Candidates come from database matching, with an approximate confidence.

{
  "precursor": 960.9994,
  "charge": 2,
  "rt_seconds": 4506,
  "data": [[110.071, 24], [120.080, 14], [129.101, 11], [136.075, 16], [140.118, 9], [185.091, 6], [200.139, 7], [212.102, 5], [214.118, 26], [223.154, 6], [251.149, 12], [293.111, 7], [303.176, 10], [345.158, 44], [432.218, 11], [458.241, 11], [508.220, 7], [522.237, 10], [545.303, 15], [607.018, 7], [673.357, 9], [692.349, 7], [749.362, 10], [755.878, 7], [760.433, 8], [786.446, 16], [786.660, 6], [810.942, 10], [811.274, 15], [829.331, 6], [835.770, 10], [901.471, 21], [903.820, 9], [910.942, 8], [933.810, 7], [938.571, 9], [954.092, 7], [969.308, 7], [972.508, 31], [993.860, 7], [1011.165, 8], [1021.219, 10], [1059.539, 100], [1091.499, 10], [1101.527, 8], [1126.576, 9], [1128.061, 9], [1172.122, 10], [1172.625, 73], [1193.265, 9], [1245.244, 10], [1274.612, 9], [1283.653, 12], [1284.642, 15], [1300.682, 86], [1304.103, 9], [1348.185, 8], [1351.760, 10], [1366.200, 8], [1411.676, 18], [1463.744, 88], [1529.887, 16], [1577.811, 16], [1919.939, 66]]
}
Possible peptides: {"VNMLYQLSADLQLEQR": 0.99}
Modifications: none
Formula: C83H137N23O27S
Theoretical neutral mass: 1919.9775 Da
Precursor mass error: +3.5 ppm
Matched intensity: 54%
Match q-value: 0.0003
Protein match: Plexin-B2 (PLXNB2, G3X755)
Protein positions: 146-161
Protein's organism: Bos taurus
Fragment annotation: {"303.176": "y2", "432.218": "y3", "545.303": "y4", "673.357": "y5", "786.446": "y6", "901.471": "y7", "972.508": "y8", "1059.539": "y9", "1172.625": "y10", "1300.682": "y11", "1463.744": "y12", "214.118": "b2", "345.158": "b3", "458.241": "b4", "749.362": "b6", "1283.653": "y11-NH3", "522.237": "internal-NMLY", "136.075": "imm Y"}

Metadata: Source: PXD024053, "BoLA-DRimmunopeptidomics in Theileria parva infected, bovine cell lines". The sample under study is from Bos taurus. The workflow contained no protease digestion step.